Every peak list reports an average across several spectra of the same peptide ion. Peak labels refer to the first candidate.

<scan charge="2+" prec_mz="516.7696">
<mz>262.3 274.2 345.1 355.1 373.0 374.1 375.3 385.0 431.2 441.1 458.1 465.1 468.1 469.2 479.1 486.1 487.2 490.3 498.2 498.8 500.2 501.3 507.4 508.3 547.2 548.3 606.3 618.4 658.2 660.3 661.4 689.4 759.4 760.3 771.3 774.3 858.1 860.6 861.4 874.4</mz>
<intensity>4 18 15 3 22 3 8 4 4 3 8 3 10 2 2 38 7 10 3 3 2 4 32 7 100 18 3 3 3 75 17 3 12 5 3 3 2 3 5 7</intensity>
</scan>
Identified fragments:
262.3 → y2
274.2 → b3 or y5²⁺
345.1 → a4
355.1 → b4-H2O
373.0 → b4
374.1 → b4 13C
375.3 → y3
468.1 → b5-H2O
469.2 → b5-H2O 13C
486.1 → b5
487.2 → b5 13C
490.3 → y4
507.4 → p-H2O²⁺
547.2 → y5
548.3 → y5 13C
658.2 → b7
660.3 → y6
661.4 → y6 13C
759.4 → y7
760.3 → y7 13C
771.3 → b8
874.4 → y8
Leading candidate: TGDVIGDLSR
Chance of being right: 99%
Other contenders: none
Modified residues: none; Elemental formula: C42H73N13O17; Bond coverage: 7 of 9; Source protein: Elongation factor G (fusA, P0A6M8); Location: 628-637; Taxon: Escherichia coli

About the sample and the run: This sample is of Escherichia coli origin. How were the ions fragmented? By CID. MS2 resolution: low (0.5 m/z tolerance).